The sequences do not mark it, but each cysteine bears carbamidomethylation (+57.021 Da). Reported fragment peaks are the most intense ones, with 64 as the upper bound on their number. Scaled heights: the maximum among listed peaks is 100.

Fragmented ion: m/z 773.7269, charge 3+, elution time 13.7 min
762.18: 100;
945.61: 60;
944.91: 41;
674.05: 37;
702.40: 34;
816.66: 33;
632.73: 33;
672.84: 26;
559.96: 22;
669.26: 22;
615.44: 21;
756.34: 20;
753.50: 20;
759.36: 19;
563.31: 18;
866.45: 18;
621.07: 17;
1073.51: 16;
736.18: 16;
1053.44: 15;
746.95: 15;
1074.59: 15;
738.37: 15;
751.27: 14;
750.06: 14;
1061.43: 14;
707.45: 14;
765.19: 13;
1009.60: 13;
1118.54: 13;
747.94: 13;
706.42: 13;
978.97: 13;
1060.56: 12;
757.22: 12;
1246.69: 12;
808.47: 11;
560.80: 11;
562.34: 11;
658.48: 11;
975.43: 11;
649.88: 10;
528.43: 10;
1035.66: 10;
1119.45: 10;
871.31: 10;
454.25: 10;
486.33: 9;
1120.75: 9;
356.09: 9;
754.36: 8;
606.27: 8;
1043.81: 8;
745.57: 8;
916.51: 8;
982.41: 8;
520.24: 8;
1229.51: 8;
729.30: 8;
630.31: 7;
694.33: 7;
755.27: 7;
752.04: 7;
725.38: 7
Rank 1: NTSKGTVTGQVQGPEEKVNSMK (confidence 0.90)
Modifications: none | Calculated monoisotopic mass: 2318.1536 Da | Bonds covered: 10 of 21 | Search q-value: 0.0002 | Protein match: Acylphosphatase-2 (Acyp2, P35745) | Organism: Rattus norvegicus | Neutral mass: 2318.159 Da | Residues the ladder does not order: N1-T2, S3-K4, T6-V7, T8-V11, P14-E16, V18-M21
Explained peaks:
b11-H2O++ 528.43
y10++ 559.96
y20+++ 702.40
y6 706.42
b21+++ 725.38
y15++ 816.66
b17++ 871.31
y17++ 916.51
y18++ 944.91
y9 1061.43
b11 1073.51
y10 1118.54
y10 isotope 1119.45
y11-NH3 1229.51
y11 1246.69

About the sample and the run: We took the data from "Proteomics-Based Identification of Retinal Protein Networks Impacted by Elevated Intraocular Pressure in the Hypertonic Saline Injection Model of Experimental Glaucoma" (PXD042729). Source species: Rattus norvegicus. Sample details: strain: Brown Norway; material: retina; health: ocular hypertension; treatment: hypertonic saline episcleral vein injection; time: 3 weeks after ocular hypertension. Peptides were generated by digestion with trypsin. Recorded on LTQ Orbitrap Velos. Fragment masses are of low resolution, good to about 0.5 m/z.